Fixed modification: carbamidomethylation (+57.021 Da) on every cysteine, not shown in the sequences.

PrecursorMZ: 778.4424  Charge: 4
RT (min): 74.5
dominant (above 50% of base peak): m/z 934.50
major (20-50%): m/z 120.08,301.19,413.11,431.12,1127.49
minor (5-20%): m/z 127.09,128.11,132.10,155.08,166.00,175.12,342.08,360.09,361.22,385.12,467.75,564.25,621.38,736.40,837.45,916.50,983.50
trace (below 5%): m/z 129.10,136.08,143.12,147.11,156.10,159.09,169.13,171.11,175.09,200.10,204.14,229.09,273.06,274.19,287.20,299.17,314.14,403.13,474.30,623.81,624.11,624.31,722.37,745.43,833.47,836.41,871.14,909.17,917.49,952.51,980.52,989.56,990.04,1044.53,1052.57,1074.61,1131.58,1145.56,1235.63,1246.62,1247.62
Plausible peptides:
  AQLQLAEIKHARLAMVGFLGFAVQAAATGK, weak, 60%
Measured neutral mass: 3109.740 Da
Fragment annotation: 120.08 = immonium F; 129.10 = y1-H2O; 147.11 = y1; 200.10 = b2; 204.14 = y2; 736.40 = b7-H2O; 989.56 = b18²⁺; 990.04 = y20²⁺; 1074.61 = b20²⁺

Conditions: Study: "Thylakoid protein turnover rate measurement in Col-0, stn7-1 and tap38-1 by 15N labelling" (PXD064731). The sample originates from Arabidopsis thaliana. Proteins were cut into peptides with trypsin. The spectra come from Orbitrap Exploris 240, and fragmentation was by HCD.